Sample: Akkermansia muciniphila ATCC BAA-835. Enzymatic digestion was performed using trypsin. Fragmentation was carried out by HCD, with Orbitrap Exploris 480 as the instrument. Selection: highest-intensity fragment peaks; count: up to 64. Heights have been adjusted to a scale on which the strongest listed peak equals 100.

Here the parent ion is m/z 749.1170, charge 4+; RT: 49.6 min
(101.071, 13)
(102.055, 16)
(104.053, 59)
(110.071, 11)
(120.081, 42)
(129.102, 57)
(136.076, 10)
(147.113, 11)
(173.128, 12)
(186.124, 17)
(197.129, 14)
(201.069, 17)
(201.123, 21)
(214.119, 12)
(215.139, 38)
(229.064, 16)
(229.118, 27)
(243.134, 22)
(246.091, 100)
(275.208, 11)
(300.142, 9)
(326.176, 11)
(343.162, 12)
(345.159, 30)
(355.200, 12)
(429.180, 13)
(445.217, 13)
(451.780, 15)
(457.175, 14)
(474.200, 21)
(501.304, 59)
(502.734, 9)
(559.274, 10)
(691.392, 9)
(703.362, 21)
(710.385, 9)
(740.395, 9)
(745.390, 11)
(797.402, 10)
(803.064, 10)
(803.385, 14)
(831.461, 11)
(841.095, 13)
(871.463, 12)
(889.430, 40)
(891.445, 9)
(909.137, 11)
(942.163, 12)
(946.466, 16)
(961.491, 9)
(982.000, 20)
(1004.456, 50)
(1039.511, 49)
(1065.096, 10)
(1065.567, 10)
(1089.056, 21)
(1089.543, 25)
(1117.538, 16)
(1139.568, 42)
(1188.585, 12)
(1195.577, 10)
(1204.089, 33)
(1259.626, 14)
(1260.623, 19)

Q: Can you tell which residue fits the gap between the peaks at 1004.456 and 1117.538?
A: The match is leucine or isoleucine (L/I): gap 113.082, residue mass 113.084.

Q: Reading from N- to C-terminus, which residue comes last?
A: K (lysine).

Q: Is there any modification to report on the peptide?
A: No, none to report.

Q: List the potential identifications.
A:
1) MNVEIETVDASERFLAALDGESDPEKK (prob. 0.99)

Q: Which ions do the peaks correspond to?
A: 102.06: immonium E, 104.05: immonium M, 120.08: immonium F, 129.10: y1-H2O, 147.11: y1, 173.13: internal TV-CO, 186.12: internal NV-CO, 201.12: internal TV, 214.12: internal NV, 215.14: internal EI-CO, 229.06: b2-NH3, 229.12: internal VE, 243.13: internal EI, 246.09: b2, 275.21: y2, 343.16: internal NVE, 345.16: b3, 355.20: internal PEK, 445.22: y8^2, 457.18: b4-NH3, 474.20: b4, 501.30: y4, 502.73: y9^2, 559.27: y10^2, 703.36: y6, 803.06: y22^3, 889.43: y8, 946.47: y17^2, 982.00: y18^2, 1004.46: y9, 1039.51: y19^2, 1089.06: y20^2, 1117.54: y10, 1139.57: y21^2, 1188.59: y11, 1195.58: y22-NH3^2, 1204.09: y22^2, 1259.63: y12, 1260.62: y23^2

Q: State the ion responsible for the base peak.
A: m/z 246.091 is due to b2, that is, the first 2 residues (MN), charge 1+.